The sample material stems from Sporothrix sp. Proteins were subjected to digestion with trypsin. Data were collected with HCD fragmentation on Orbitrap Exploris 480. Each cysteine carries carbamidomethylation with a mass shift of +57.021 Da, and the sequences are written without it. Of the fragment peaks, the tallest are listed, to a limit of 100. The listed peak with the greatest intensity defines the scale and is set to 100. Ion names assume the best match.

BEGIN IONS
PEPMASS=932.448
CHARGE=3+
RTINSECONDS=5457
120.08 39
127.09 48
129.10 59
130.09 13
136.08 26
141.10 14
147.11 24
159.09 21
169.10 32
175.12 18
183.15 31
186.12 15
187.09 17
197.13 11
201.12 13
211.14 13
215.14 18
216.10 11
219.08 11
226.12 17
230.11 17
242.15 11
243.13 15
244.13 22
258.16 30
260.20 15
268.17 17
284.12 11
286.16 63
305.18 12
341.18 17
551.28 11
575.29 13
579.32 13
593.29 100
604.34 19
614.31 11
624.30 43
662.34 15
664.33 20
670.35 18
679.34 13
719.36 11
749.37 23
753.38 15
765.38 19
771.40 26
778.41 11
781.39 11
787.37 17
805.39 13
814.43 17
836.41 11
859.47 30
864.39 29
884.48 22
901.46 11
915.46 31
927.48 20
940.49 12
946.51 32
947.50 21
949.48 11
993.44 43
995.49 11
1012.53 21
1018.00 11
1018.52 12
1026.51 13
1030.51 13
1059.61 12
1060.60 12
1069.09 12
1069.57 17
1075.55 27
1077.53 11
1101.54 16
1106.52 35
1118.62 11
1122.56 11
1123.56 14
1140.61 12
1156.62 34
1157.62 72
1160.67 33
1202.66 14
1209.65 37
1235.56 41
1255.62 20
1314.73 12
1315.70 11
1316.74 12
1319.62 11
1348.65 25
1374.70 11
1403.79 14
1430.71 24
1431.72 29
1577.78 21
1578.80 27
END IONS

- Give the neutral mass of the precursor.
  Using (m/z − 1.00728) × 3, the mass is 2794.322 Da.

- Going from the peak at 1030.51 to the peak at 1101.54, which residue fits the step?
  The spacing comes out at 71.03. That corresponds to alanine (A), residue mass 71.04.

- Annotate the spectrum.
  147.11 is y1+ +K; 260.20 is y2+ +L; 662.34 is y6+; 749.37 is y7+ +S; 864.39 is y8+ +D; 993.44 is y9+ +E; 1106.52 is y10+ +I; 1235.56 is y11+ +E; 1348.65 is y12+ +L; 244.13 is b2+ +DK; 614.31 is b5+ +IEQ; 814.43 is b7+ +SL; 901.46 is b8+ +S; 1030.51 is b9+ +E; 1101.54 is b10+ +A; 551.28 is b10++; 1319.62 is b12+ +M[Oxidation]A; 129.10 is y1-H2O+; 130.09 is y1-NH3+; 226.12 is b2-H2O+; 1255.62 is b12-CH4SO+

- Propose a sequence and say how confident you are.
  DKIEQSLSEAM[Oxidation]AQLEIEDSSAEDLK [99%]

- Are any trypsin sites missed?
  The enzyme failed to cut after K2, giving a count of 1.

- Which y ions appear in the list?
  y1, y2, y6, y7, y8, y9, y10, y11 and y12.

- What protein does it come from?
  Heat shock protein ssb1 (SSB1, A0ABP0DAU6, Sporothrix epigloea), residues 573 to 597.

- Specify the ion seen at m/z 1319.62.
  m/z 1319.62, ion b12+, the first 12 residues (DKIEQSLSEAMA), charge 1+.